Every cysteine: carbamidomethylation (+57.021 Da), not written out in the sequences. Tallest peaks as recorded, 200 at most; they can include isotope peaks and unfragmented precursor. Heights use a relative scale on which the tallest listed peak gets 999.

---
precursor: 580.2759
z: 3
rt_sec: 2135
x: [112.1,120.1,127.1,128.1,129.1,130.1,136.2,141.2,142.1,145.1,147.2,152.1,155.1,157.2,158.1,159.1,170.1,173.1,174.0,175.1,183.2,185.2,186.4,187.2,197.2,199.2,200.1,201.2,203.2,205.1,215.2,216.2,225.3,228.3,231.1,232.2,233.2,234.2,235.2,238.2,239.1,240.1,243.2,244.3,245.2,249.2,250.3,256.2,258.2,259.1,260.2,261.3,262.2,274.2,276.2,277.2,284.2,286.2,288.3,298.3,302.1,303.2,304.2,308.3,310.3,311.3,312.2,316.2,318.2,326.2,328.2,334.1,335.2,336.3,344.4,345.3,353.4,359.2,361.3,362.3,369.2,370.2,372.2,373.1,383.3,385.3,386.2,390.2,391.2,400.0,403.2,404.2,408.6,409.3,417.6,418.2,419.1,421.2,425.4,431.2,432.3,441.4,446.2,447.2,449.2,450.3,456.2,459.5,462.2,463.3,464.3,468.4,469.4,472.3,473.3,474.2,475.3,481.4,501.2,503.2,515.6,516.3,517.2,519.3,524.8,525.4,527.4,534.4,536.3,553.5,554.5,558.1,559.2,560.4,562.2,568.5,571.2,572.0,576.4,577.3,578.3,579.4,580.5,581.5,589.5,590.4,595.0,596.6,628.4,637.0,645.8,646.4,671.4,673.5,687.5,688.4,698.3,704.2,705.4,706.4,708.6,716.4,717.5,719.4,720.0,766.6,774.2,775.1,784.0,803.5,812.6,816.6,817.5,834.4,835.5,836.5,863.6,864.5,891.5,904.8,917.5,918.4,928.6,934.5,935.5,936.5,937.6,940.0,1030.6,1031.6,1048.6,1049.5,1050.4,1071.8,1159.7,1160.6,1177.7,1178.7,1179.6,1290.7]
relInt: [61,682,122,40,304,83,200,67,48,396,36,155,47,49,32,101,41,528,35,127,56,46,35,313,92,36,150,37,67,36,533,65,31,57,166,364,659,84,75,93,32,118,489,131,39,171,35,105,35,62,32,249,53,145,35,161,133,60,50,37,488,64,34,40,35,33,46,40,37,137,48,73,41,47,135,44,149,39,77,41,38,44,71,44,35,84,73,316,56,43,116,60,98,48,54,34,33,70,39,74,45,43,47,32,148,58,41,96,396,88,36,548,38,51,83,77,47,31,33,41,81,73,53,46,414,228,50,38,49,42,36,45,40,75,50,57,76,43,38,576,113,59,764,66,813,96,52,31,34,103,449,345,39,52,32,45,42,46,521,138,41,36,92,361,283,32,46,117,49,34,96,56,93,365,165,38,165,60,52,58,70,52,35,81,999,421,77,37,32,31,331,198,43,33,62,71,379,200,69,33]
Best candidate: N[Deamidated]GEFIEITEKDTEGR [90%]
Formula: C73H115N19O30 | Explained intensity: 47% | Source protein: Alkyl hydroperoxide reductase C (ahpC, P0AE10) | Observed mass: 1737.806 Da | Order not shown by the fragments: none
Marked peaks: 175.1 (y1), 232.2 (y2), 361.3 (y3), 462.2 (y4), 577.3 (y5), 705.4 (y6), 353.4 (y6++), 834.4 (y7), 935.5 (y8), 468.4 (y8++), 1048.6 (y9), 524.8 (y9++), 1177.7 (y10), 589.5 (y10++), 1290.7 (y11), 645.8 (y11++), 719.4 (y12++), 812.6 (y14++), 173.1 (b2), 302.1 (b3), 449.2 (b4), 562.2 (b5), 215.2 (y2-NH3), 637.0 (y11-H2O++), 155.1 (b2-H2O), 284.2 (b3-H2O), 145.1 (a2), 274.2 (a3), 120.1 (immonium F), 450.3 (b4 iso1), 463.3 (y4 iso1), 578.3 (y5 iso1), 706.4 (y6 iso1), 835.5 (y7 iso1), 936.5 (y8 iso1), 1049.5 (y9 iso1), 1178.7 (y10 iso1)

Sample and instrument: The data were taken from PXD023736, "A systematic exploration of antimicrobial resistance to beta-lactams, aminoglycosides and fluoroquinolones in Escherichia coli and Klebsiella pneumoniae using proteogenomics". The specimen is from Escherichia coli. Overnight Mueller-Hinton II broth cultures pelleted; lysis in deoxycholate buffer with heat and sonication, reduction, alkylation, acetone precipitation, trypsin digestion; nano-LC C18 90-min gradient, Orbitrap Fusion Lumos DDA, HCD with ion trap MS/MS. Recorded for this sample: material: cell pellet; medium: Mueller-Hinton II broth; time: overnight culture. The proteins were cleaved with trypsin. Setup: Orbitrap Fusion Lumos, HCD. Fragment masses are of low resolution, good to about 0.5 m/z.